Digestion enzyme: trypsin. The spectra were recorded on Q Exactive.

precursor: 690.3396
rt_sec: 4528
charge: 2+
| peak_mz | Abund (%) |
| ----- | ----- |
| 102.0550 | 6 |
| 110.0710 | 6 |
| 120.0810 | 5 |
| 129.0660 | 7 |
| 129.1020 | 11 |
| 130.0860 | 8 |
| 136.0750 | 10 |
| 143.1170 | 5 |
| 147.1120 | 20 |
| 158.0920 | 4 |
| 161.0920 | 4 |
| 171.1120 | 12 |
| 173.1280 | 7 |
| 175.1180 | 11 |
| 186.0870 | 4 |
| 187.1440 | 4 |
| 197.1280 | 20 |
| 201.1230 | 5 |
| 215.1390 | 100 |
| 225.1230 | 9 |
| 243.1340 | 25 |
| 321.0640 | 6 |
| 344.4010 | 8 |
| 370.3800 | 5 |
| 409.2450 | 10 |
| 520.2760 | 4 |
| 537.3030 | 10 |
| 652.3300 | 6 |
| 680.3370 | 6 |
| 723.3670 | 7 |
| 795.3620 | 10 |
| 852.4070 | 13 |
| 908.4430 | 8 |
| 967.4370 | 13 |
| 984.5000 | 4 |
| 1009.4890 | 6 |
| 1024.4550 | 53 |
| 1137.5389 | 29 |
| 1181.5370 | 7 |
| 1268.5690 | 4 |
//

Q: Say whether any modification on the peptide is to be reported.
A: Modifications to report: none.

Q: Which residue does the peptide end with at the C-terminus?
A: Lysine, i.e. K.

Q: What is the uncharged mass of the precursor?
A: The m/z less the proton mass (1.00728), all multiplied by 2, is 1378.665 Da.

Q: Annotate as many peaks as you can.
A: 147.1120 (y1+) | 409.2450 (y3+) | 537.3030 (y4+) | 652.3300 (y5+) | 723.3670 (y6+) | 852.4070 (y7+) | 967.4370 (y8+) | 1024.4550 (y9+) | 1137.5389 (y10+) | 243.1340 (b2+) | 129.1020 (y1-H2O+) | 130.0860 (y1-NH3+) | 520.2760 (y4-NH3+) | 225.1230 (b2-H2O+) | 102.0550 (a1+) | 215.1390 (a2+) | 143.1170 (internal-LG-CO) | 171.1120 (internal-LG) | 136.0750 (imm. Y)

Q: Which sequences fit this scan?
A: EILGDEADQYVK [0.99]
Probable co-eluting peptide: LSGDTLDGETAFR (2+), giving 175.1180 (y1+) | 201.1230 (b2+) | 680.3370 (y6+) | 795.3620 (y7+) | 908.4430 (y8+) | 1009.4890 (y9+) | 1181.5370 (y11+) | 1268.5690 (y12+)